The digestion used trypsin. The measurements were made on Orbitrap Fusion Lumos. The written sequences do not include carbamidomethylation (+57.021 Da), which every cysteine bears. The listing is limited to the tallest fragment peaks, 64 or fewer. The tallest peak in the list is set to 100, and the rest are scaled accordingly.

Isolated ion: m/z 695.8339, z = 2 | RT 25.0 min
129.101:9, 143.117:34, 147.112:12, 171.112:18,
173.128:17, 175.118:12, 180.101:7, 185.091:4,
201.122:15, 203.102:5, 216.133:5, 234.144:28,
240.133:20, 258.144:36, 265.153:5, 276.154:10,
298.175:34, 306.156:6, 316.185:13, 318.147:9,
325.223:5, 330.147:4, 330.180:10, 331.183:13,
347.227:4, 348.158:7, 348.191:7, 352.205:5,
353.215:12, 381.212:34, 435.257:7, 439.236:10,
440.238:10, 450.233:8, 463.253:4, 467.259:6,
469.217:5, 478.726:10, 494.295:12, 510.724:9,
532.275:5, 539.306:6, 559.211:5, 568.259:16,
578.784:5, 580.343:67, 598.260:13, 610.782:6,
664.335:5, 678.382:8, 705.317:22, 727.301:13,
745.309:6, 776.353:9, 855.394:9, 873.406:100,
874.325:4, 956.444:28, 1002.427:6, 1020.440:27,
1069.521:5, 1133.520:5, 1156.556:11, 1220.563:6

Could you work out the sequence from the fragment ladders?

Precursor m/z 695.8339 at 2+ works out to 1389.653 Da neutral mass.

The y series goes from the C-terminus, and its starting value is water plus a proton (19.018):
y1 147.112: +128.094 = K
y2 276.154: +129.042 = E
y4 568.259: +292.105 = possibly E + Y
y5 705.317: +137.058 = H
y6 776.353: +71.036 = A
y7 873.406: +97.053 = P
y8 1020.440: +147.034 = M(+15.99)
y9 1133.520: +113.080 = L/I
y10 1220.563: +87.043 = S
Last y -> MH+ (whole peptide): 170.10 = possibly A + V, or G + L/I

The b ladder begins at 1.007 (a proton) and is read from the N-terminus:
b2 171.112: +170.105 = possibly A + V, or G + L/I
b3 258.144: +87.032 = S

Reading, N- to C-terminus: (170.105 Da)SLM(ox)PAH(292.105 Da)EK (unresolved stretches are given as masses). Read L as L or I.

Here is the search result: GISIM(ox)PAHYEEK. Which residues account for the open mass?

GI weighs 170.106, for the gap of 170.105.
YE weighs 292.106, for the gap of 292.105.
Calculated mass 1389.660 Da; observed 1389.653 Da.

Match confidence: near certain
Explained peaks: 129.101 y1-H2O | 143.117 a2 | 147.112 y1 | 171.112 b2 | 173.128 int(IS-CO) | 201.122 int(IS) | 240.133 b3-H2O | 258.144 b3 | 276.154 y2 | 306.156 int(PAH) | 330.147 int(SIM(ox)-H2O) | 348.158 int(SIM(ox)) | 353.215 b4-H2O | 469.217 int(PAHY) | 478.726 y8-CH4SO++ | 510.724 y8++ | 559.211 int(HYEE) | 568.259 y4 | 578.784 y10-CH4SO++ | 598.260 int(PAHYE) | 610.782 y10++ | 705.317 y5 | 727.301 int(PAHYEE) | 776.353 y6 | 855.394 y7-H2O | 873.406 y7 | 956.444 y8-CH4SO | 1002.427 y8-H2O | 1020.440 y8 | 1069.521 y9-CH4SO | 1133.520 y9 | 1156.556 y10-CH4SO | 1220.563 y10